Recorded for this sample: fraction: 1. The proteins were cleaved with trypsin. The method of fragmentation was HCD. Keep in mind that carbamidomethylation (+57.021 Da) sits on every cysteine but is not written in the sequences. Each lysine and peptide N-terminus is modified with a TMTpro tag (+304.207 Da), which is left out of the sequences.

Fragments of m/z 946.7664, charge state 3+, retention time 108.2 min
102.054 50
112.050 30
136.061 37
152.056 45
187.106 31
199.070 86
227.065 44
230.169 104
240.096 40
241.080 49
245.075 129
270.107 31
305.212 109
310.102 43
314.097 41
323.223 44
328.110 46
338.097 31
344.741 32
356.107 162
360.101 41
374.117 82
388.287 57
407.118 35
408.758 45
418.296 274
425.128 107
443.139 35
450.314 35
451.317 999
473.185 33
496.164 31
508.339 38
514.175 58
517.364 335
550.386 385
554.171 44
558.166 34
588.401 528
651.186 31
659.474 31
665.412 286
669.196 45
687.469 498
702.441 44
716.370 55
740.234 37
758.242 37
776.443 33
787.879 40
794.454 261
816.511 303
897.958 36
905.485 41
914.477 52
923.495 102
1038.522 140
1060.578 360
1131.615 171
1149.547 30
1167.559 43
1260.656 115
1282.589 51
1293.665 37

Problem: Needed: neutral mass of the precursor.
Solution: A neutral mass of 2837.277 Da follows from (m/z − 1.00728) × 3.

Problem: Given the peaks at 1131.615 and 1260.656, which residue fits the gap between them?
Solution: Spacing 129.041 -> glutamate (E), residue mass 129.043.

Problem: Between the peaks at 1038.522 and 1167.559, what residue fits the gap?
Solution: The step is 129.037; glutamate (E) has residue mass 129.043 and matches it.

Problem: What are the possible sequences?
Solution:
1. LVAVEEDAES(+79.97)EDEDEEDVK (99%)

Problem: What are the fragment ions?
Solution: 451.317 y(1), 588.401 b(3), 687.469 b(4), 550.386 y(2), 1060.578 b(7), 517.364 b(2), 816.511 b(5), 665.412 y(3), 418.296 b(1), 794.454 y(4), 1131.615 b(8), 356.107 int. EED-H2O, 1038.522 y(6), 245.075 int. ED, 1260.656 b(9), 305.212 tag ion, 923.495 y(5), 374.117 int. EED, 1282.589 y(8), 102.054 imm E, 227.065 int. ED-H2O, 1167.559 y(7), 905.485 y(5)-H2O, 360.101 int. DED, 776.443 y(4)-H2O, 473.185 int. VEED, 659.474 a(4), 1149.547 y(7)-H2O

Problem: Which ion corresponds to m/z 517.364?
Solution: The ion b(2) gives the peak at m/z 517.364; it corresponds to the first 2 residues (LV), charge 1+.

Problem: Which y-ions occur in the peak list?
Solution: y1, y2, y3, y4, y5, y6, y7 and y8.

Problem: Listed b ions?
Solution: b1, b2, b3, b4, b5, b7, b8 and b9.